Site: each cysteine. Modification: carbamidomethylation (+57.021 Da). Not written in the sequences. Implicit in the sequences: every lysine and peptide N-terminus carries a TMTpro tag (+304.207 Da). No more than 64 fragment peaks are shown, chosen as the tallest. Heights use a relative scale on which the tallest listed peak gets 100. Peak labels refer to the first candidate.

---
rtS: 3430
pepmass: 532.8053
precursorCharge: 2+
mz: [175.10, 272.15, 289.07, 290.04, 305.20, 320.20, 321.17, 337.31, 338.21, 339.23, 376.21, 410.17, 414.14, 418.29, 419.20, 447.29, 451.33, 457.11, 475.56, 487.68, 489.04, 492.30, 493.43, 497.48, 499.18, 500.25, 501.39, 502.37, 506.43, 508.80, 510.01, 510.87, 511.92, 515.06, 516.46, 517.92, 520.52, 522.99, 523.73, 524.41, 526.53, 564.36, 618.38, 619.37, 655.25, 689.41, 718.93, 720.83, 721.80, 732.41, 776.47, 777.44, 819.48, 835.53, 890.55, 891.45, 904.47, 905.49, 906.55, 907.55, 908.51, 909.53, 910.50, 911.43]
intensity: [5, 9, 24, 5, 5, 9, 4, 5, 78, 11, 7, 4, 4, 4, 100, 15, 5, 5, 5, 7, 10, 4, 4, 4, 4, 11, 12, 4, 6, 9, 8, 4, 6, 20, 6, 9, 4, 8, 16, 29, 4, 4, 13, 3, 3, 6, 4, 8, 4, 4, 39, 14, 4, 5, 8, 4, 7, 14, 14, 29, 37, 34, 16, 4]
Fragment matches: 175.10 is y1 +R | 447.29 is y4 +NSA | 689.41 is y6 +IE | 376.21 is b1 +A | 618.38 is b3 +IE | 732.41 is b4 +N | 819.48 is b5 +S | 890.55 is b6 +A | 523.73 is parent-H2O++ | 619.37 is b3 iso1 | 891.45 is b6 iso1
Proposed sequence: AIENSAR - 0.90
PTMs: only the fixed ones
Elemental formula: C38[13C]7H78N12[15N]2O15
Precursor mass error: +1.3 ppm
Matched intensity: 11%
Cleavages seen: 5 of 6
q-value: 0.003
Taxon: Homo sapiens
Precursor neutral mass: 1063.596 Da
Residues whose order the peaks leave open: I2-E3

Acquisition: Biological source: Homo sapiens. The sample: strain: HEK293A; material: cells; extract: streptavidin pulldown of biotinylated proteins; multiplexed conditions: Galphaq(Q209L)-TurboID, Galphaq(wild type)-TurboID, TurboID-CaaX control. Proteins were proteolysed with trypsin. The instrument was Orbitrap Fusion, and the fragmentation method was CID. Expect fragment mass errors of up to 0.5 m/z.